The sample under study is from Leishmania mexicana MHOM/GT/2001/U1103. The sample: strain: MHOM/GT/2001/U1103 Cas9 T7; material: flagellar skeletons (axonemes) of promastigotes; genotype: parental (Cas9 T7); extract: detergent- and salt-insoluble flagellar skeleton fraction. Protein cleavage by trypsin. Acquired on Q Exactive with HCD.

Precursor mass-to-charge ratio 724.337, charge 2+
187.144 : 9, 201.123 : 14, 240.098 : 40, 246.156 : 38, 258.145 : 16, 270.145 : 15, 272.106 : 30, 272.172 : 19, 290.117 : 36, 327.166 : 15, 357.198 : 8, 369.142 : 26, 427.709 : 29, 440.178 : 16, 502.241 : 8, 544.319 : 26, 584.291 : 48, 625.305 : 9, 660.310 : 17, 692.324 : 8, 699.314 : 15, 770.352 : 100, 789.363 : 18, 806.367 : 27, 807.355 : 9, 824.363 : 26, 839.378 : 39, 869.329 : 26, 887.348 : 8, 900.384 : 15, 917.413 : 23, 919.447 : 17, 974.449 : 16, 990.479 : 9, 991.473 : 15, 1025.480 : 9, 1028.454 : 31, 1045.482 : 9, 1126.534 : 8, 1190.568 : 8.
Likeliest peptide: MGTIQQESASHMK
Estimated confidence: 0.99
Modified residues: none
Elemental formula: C58H98N18O21S2
Calculated mass: 1446.6595 Da
Intensity explained: 34%
Bond coverage: 6 of 12
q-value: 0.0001
Protein: Uncharacterized protein (LMXM_34_0200, E9B5Q8)
Residues: 1792-1804
Marked peaks: 272.106 b3-H2O, 290.117 b3, 502.241 y4, 660.310 y6, 770.352 b7-H2O, 789.363 y7, 900.384 y8-NH3, 917.413 y8, 1028.454 y9-NH3, 1045.482 y9
Probably co-isolated: QQEAAINETTDAR (2+), giving 246.156 y2, 692.324 y6, 806.367 y7, 919.447 y8, 990.479 y9, 1190.568 y11